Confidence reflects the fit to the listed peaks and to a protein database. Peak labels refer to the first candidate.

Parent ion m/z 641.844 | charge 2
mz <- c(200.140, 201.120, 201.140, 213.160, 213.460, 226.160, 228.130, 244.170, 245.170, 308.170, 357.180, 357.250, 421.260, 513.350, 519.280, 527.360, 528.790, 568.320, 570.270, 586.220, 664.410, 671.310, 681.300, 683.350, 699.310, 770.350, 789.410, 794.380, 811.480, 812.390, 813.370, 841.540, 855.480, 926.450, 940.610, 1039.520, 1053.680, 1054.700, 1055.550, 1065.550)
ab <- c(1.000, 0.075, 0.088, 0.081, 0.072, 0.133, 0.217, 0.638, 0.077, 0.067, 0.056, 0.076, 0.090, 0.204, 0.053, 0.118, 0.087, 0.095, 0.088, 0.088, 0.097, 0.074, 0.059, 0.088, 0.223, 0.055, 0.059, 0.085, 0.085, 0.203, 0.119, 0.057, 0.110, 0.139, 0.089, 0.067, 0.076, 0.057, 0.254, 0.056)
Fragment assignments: none made
Match: unknown
Observed mass: 1281.673 Da

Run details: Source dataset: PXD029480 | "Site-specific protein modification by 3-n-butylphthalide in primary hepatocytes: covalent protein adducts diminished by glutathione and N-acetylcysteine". Organism(s): Rattus norvegicus. Proteins were subjected to digestion with trypsin. The measurements were made on Q Exactive HF-X.